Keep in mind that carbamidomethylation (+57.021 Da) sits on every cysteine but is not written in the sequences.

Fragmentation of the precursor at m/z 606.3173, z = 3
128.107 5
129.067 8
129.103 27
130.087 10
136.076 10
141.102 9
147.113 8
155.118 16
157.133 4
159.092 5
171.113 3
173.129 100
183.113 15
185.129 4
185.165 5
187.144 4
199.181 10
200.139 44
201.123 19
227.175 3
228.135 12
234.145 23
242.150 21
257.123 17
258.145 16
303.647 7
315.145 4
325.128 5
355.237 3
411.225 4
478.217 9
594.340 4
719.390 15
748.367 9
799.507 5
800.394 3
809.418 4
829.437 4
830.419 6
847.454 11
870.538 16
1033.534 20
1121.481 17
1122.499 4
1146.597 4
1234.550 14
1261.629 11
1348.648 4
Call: SLGAQVDLWQIKEDSK
Probability correct: 99%
Close rivals: none
Modifications: none | Monoisotopic mass: 1815.9367 Da | Mass error: -3.6 ppm | Measured neutral mass: 1815.930 Da | Stretches of unproven order: S1-L2, A4-V6, I11-K12, E13-D14
Marked peaks: y(1) 147.11, y(2) 234.15, y(4) 478.22, y(6) 719.39, y(7) 847.45, y(8) 1033.53, y(9) 1146.60, y(10) 1261.63, b(2) 201.12, b(3) 258.15, y(1)-H2O 129.10, y(1)-NH3 130.09, y(7)-H2O 829.44, y(7)-NH3 830.42, y(14)-NH3++ 800.39, b(2)-H2O 183.11, a(2) 173.13, internal GA 129.07, internal LG 171.11, internal QV-CO 200.14, internal QV 228.14, internal QI 242.15, internal GAQ 257.12, internal WQ 315.15, imm. W 159.09

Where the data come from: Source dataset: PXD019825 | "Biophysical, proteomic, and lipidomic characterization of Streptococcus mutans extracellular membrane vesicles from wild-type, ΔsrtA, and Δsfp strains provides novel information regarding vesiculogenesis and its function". The sample was prepared from Streptococcus mutans serotype C. Sample details: material: cytoplasmic membrane; medium: Terleckyj defined medium; genotype: sfp deletion. The protease here was trypsin. MS used: Q Exactive HF.